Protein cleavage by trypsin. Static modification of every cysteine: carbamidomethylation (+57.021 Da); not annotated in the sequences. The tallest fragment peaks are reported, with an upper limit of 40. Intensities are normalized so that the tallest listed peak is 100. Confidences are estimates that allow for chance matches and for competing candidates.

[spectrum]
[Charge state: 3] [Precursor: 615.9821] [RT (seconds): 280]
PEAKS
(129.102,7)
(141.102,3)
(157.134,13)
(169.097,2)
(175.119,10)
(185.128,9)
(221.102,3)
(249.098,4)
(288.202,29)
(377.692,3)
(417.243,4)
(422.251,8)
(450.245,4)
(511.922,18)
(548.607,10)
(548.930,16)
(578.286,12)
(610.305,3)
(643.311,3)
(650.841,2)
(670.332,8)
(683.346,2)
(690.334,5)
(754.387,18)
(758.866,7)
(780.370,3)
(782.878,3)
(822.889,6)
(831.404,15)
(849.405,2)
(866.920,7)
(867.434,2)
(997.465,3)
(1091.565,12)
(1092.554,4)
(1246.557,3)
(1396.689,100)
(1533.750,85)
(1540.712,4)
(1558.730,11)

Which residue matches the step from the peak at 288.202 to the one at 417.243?
With a residue mass of 129.043, glutamate (E) matches the gap of 129.041.

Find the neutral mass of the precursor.
In daltons, 1844.924, from (m/z − 1.00728) × 3.

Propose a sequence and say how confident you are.
LAQHGVSRQDAHEEIR
Conf.: 99%

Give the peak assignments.
y(1) (175.119) | y(2) (288.202) | y(3) (417.243) | y(5) (683.346) | y(6) (754.387) | y(6)^2 (377.692) | y(8) (997.465) | y(11)^2 (670.332) | y(12) (1396.689) | y(13) (1533.750) | y(13)^3 (511.922) | y(14)^2 (831.404) | y(15)^2 (866.920) | y(15)^3 (578.286) | b(2) (185.128) | b(4) (450.245) | b(10) (1092.554) | b(14) (1558.730) | y(12)-17^2 (690.334) | y(13)-17^2 (758.866) | y(14)-17^2 (822.889) | b(14)-18 (1540.712) | a(2) (157.134) | a(4) (422.251) | parent-17^3 (610.305)